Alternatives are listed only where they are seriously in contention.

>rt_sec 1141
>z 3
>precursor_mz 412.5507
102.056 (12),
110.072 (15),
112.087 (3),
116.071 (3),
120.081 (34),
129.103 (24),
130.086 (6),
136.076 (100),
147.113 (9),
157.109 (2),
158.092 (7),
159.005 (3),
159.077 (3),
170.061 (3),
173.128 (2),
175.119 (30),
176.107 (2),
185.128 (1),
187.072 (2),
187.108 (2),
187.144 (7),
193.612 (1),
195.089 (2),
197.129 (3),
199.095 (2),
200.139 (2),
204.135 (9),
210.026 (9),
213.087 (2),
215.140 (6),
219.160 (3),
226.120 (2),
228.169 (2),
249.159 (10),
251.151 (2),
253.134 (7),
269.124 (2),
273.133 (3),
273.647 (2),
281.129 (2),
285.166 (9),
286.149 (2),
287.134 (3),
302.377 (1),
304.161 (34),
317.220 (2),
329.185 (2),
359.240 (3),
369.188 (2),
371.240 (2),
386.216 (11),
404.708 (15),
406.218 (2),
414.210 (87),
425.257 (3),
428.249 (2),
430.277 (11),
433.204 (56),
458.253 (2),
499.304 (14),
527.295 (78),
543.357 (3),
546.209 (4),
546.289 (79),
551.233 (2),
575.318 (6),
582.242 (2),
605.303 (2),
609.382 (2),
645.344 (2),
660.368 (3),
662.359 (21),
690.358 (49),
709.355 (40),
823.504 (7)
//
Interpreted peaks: y1 +R (175.119), y2 +E (304.161), y3 +E (433.204), y4 +L (546.289), y4++ (273.647), y5 +Y (709.355), b2 +RQ (285.166), b3 +E (414.210), b4 +L (527.295), b5 +Y (690.358), y1-H2O (157.109), y1-NH3 (158.092), y2-H2O (286.149), y2-NH3 (287.134), b3-NH3++ (199.095), a3 (386.216), a5 (662.359), E immonium (102.056), R-NH3 immonium (112.087), Y immonium (136.076)
Peptide: RQELYLEER, confident, 99%
PTMs: none
Formula: C53H86N16O18
Calculated mass: 1234.6306 Da
Precursor error: -0.3 ppm
Bond coverage: 7 of 8
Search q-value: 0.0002
Neutral mass: 1234.630 Da
Order not shown by the fragments: R1-Q2

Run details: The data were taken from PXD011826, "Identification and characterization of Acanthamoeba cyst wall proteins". Sample organism: Acanthamoeba castellanii str. Neff. Proteomic identification of cyst wall proteins of Acanthamoeba castellanii from purified mature cyst walls. Biological replicates were digested in solution or in gel with trypsin or chymotrypsin and analysed by LC-MS/MS to identify lectin families. Sample details: strain: Neff; material: purified mature cyst walls. Protein digestion was performed with trypsin.